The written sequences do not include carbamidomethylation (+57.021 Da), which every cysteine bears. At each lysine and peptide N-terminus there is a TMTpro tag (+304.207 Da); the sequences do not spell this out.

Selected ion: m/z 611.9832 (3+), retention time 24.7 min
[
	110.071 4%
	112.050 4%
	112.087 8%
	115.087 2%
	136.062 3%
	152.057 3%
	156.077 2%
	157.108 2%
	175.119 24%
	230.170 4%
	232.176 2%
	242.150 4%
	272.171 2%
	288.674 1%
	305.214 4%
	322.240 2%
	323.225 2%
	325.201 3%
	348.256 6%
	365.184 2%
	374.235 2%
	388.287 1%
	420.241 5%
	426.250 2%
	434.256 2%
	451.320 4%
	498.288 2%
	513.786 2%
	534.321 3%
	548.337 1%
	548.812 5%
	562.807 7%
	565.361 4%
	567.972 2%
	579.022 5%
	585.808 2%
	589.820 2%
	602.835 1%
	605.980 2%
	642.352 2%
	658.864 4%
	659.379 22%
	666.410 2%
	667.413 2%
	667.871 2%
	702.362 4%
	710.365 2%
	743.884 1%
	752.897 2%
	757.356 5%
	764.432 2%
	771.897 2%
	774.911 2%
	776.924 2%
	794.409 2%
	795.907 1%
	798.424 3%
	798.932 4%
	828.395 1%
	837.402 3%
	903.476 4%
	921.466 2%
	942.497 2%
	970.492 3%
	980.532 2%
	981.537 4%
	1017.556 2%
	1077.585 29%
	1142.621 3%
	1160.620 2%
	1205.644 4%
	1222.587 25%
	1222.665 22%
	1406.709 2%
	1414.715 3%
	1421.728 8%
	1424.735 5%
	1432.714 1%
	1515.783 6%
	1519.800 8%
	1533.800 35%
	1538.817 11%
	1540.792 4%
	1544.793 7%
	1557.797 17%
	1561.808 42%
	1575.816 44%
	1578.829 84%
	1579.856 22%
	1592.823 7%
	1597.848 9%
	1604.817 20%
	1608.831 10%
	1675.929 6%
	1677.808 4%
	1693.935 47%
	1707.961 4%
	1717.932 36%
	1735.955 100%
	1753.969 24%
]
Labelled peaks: imm. R-NH3 (112.087), y1-H2O (157.108), y1 (175.119), b2^2 (288.674), cleaved tag (305.214), b1 (420.241), y4^2 (426.250), parent-H2O^3 (605.980), y8-H3PO4^2 (658.864), b3-H3PO4 (659.379), b3 (757.356), y5 (980.532), y6 (1077.585), y7-H3PO4 (1160.620), b7 (1544.793)
Call: DRT[Phospho]PEEKDR, high
Molecular formula: C61[13C]14H127N18[15N]4O28P; Theoretical neutral mass: 1832.9279 Da; Share of listed intensity explained: 14%; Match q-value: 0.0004; Neutral mass: 1832.928 Da

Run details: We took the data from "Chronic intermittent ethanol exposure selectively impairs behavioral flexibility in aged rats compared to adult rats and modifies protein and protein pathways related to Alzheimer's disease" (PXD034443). Organism of origin: Rattus norvegicus. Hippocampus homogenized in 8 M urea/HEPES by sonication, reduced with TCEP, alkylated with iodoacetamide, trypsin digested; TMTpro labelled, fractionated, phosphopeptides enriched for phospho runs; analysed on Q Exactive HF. Sample details: material: hippocampus; time: aged (70 weeks old at start); extract: phosphopeptide enrichment; tmt mix: ethanol gavage and water gavage rats; fraction: 4. Digestion protease: trypsin. Acquired on Q Exactive HF.